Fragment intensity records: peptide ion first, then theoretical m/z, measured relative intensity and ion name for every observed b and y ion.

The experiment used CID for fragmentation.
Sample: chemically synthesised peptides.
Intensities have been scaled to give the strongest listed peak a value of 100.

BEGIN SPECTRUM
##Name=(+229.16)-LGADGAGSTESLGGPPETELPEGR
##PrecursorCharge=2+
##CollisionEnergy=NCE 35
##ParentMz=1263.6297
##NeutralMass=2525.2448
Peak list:
[400.276,6] [b2]
[458.236,14] [y4]
[471.313,7] [b3]
[571.320,20] [y5]
[586.340,90] [b4]
[643.361,7] [b5]
[700.362,3] [y6]
[714.398,11] [b6]
[771.420,6] [b7]
[801.410,17] [y7]
[858.452,7] [b8]
[930.453,2] [y8]
[942.453,1] [y19++]
[959.500,6] [b9]
[1027.505,6] [y9]
[1028.477,2] [y21++]
[1063.995,1] [y22++]
[1088.542,27] [b10]
[1124.558,35] [y10]
[1175.574,14] [b11]
[1181.580,21] [y11]
[1238.601,37] [y12]
[1288.658,13] [b12]
[1345.680,19] [b13]
[1351.685,11] [y13]
[1402.701,34] [b14]
[1438.717,35] [y14]
[1499.754,3] [b15]
[1567.760,8] [y15]
[1668.807,8] [y16]
[1725.849,14] [b17]
[1755.840,6] [y17]
[1812.861,16] [y18]
[1826.897,4] [b18]
[1883.898,3] [y19]
[1940.920,100] [y20]
[1955.940,15] [b19]
END SPECTRUM

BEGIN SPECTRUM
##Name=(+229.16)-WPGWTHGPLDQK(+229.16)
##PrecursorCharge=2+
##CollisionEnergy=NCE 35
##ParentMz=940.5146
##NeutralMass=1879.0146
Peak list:
[376.276,11] [y1]
[416.250,34] [b1]
[504.334,60] [y2]
[512.293,5] [y7++]
[513.302,2] [b2]
[562.817,2] [y8++]
[570.324,4] [b3]
[619.361,8] [y3]
[631.338,1] [b9++]
[655.856,4] [y9++]
[684.367,2] [y10++]
[688.851,1] [b10++]
[732.893,100] [y11++]
[752.880,4] [b11++]
[756.403,12] [b4]
[829.498,18] [y5]
[857.451,13] [b5]
[886.520,44] [y6]
[994.510,18] [b6]
[1023.578,15] [y7]
[1051.531,8] [b7]
[1124.626,16] [y8]
[1261.668,4] [b9]
[1310.705,4] [y9]
[1367.727,4] [y10]
[1376.695,58] [b10]
[1464.780,72] [y11]
[1504.753,6] [b11]
END SPECTRUM

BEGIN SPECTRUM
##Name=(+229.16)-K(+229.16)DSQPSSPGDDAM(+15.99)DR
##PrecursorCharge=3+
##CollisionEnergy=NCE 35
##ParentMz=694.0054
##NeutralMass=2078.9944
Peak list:
[351.731,77] [b2++]
[395.247,15] [b3++]
[446.677,8] [y8++]
[459.276,69] [b4++]
[508.218,46] [y4]
[551.319,31] [b6++]
[582.235,8] [y11++]
[587.428,15] [b1]
[594.835,54] [b7++]
[623.245,31] [y5]
[643.361,8] [b8++]
[671.872,69] [b9++]
[702.455,8] [b2]
[729.385,54] [b10++]
[786.899,100] [b11++]
[822.417,8] [b12++]
[892.346,31] [y8]
[917.546,31] [b4]
[953.449,38] [b14++]
[1163.463,23] [y11]
[1378.554,15] [y13]
END SPECTRUM

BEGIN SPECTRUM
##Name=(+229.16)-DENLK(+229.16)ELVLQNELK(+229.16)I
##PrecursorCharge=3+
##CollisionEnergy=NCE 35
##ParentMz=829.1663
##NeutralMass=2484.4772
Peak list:
[345.197,8] [b1]
[474.240,4] [b2]
[487.298,2] [y6++]
[489.360,15] [y2]
[529.816,10] [b5++]
[588.283,3] [b3]
[593.374,2] [y8++]
[594.337,42] [b6++]
[602.444,21] [y3]
[649.916,3] [y9++]
[650.879,74] [b7++]
[700.414,100] [b8++]
[701.367,14] [b4]
[714.437,7] [y10++]
[731.486,12] [y4]
[756.956,65] [b9++]
[820.985,13] [b10++]
[845.529,23] [y5]
[878.006,24] [b11++]
[893.066,8] [y11++]
[942.528,34] [b12++]
[949.608,3] [y12++]
[973.588,21] [y6]
[999.070,18] [b13++]
[1006.630,12] [y13++]
[1058.625,1] [b5]
[1071.151,9] [y14++]
[1086.672,35] [y7]
[1185.740,12] [y8]
[1187.667,3] [b6]
[1298.824,5] [y9]
[1300.751,3] [b7]
[1399.820,5] [b8]
[1427.867,2] [y10]
[1512.904,3] [b9]
END SPECTRUM

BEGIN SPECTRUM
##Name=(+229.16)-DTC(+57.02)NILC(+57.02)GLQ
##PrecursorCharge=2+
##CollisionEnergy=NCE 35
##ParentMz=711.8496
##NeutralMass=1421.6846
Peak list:
[260.160,5] [y2]
[317.182,15] [y3]
[345.197,22] [b1]
[446.245,3] [b2]
[477.213,58] [y4]
[590.297,63] [y5]
[606.275,5] [b3]
[720.318,7] [b4]
[817.424,8] [y7]
[833.402,84] [b5]
[946.487,100] [b6]
[977.454,1] [y8]
[1078.502,4] [y9]
[1106.517,51] [b7]
[1163.539,32] [b8]
[1276.623,86] [b9]
END SPECTRUM

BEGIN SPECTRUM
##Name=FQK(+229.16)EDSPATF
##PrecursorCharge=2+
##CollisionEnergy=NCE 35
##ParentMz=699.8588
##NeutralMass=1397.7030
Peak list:
[267.134,12] [y2]
[276.134,4] [b2]
[338.171,1] [y3]
[435.224,41] [y4]
[482.750,2] [b6++]
[522.256,15] [y5]
[531.277,7] [b7++]
[562.295,3] [y8++]
[566.795,30] [b8++]
[617.319,100] [b9++]
[626.325,16] [y9++]
[633.392,10] [b3]
[637.283,3] [y6]
[762.435,12] [b4]
[766.325,3] [y7]
[877.462,28] [b5]
[964.494,100] [b6]
[1123.583,13] [y8]
[1132.584,19] [b8]
END SPECTRUM

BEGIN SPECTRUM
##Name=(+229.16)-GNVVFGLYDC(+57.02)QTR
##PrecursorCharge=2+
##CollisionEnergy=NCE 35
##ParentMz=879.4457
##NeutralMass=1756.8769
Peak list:
[276.167,1] [y2]
[287.192,1] [b1]
[401.235,23] [b2]
[404.225,2] [y3]
[421.677,1] [y6++]
[478.219,2] [y7++]
[500.303,43] [b3]
[506.729,5] [y8++]
[564.256,100] [y4]
[599.371,65] [b4]
[629.798,2] [y10++]
[679.283,15] [y5]
[736.354,3] [y12++]
[746.440,41] [b5]
[803.461,38] [b6]
[842.346,23] [y6]
[916.545,31] [b7]
[955.430,10] [y7]
[1012.452,43] [y8]
[1079.609,19] [b8]
[1159.520,62] [y9]
[1194.636,89] [b9]
[1258.589,42] [y10]
[1354.666,2] [b10]
[1357.657,6] [y11]
[1471.700,6] [y12]
[1482.725,4] [b11]
[1583.773,10] [b12]
END SPECTRUM

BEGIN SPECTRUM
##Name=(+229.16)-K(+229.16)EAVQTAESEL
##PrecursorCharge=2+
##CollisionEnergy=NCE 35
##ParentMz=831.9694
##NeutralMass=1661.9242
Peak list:
[507.821,18] [b5++]
[548.256,1] [y5]
[558.345,15] [b6++]
[587.428,5] [b1]
[593.863,32] [b7++]
[649.304,6] [y6]
[658.385,92] [b8++]
[701.901,55] [b9++]
[716.471,7] [b2]
[766.422,100] [b10++]
[777.362,3] [y7]
[787.508,10] [b3]
[886.576,15] [b4]
[1014.635,14] [b5]
[1115.682,5] [b6]
[1186.720,4] [b7]
[1315.762,4] [b8]
[1402.794,1] [b9]
END SPECTRUM

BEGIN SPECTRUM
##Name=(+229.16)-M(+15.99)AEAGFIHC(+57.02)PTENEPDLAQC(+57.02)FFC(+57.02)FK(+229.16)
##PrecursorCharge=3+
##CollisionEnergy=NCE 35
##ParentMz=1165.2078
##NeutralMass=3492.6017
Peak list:
[376.276,8] [y1]
[448.243,5] [b2]
[523.344,8] [y2]
[551.781,5] [b8++]
[569.275,3] [y6++]
[577.285,5] [b3]
[631.797,19] [b9++]
[648.322,3] [b4]
[683.375,19] [y3]
[705.344,3] [b5]
[730.847,11] [b11++]
[795.368,11] [b12++]
[830.443,22] [y4]
[831.404,30] [y11++]
[852.412,32] [b6]
[916.911,100] [b14++]
[965.496,32] [b7]
[977.512,11] [y5]
[1017.469,3] [y14++]
[1022.951,57] [b16++]
[1067.992,3] [y15++]
[1079.493,22] [b17++]
[1102.555,32] [b8]
[1115.011,27] [b18++]
[1116.519,46] [y16++]
[1137.542,46] [y6]
[1179.041,8] [b19++]
[1196.534,24] [y17++]
[1259.056,8] [b20++]
[1262.586,19] [b9]
[1265.064,16] [y18++]
[1265.601,46] [y7]
[1321.606,8] [y19++]
[1332.590,5] [b21++]
[1336.638,35] [y8]
[1395.140,3] [y20++]
[1406.124,8] [b22++]
[1423.651,5] [y21++]
[1449.722,41] [y9]
[1459.169,14] [y22++]
[1486.140,5] [b23++]
[1523.690,3] [y23++]
[1559.674,22] [b24++]
[1564.749,3] [y10]
[1589.729,11] [b12]
[1661.802,84] [y11]
[1790.844,14] [y12]
[1832.814,11] [b14]
[1904.887,11] [y13]
END SPECTRUM

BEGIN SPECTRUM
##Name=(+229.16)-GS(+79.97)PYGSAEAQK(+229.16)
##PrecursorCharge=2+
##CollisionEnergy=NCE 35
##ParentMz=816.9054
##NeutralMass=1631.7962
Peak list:
[287.192,5] [b1]
[376.276,9] [y1]
[454.190,20] [b2]
[504.334,4] [y2]
[575.371,14] [y3]
[673.813,2] [y10++]
[704.414,6] [y4]
[714.306,8] [b4]
[771.328,7] [b5]
[775.451,8] [y5]
[862.483,6] [y6]
[919.505,14] [y7]
[929.397,2] [b7]
[1058.439,8] [b8]
[1129.476,2] [b9]
[1179.621,100] [y9]
[1257.535,4] [b10]
END SPECTRUM

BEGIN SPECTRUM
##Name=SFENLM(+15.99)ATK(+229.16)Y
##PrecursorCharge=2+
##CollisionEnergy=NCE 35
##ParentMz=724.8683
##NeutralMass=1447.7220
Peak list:
[429.733,2] [y5++]
[478.193,2] [b4]
[486.275,2] [y6++]
[539.339,17] [y2]
[543.297,6] [y7++]
[591.277,11] [b5]
[607.818,9] [y8++]
[634.331,100] [b9++]
[640.387,19] [y3]
[711.424,19] [y4]
[738.313,4] [b6]
[809.350,6] [b7]
[858.459,23] [y5]
[910.398,4] [b8]
[971.543,6] [y6]
[1085.586,4] [y7]
END SPECTRUM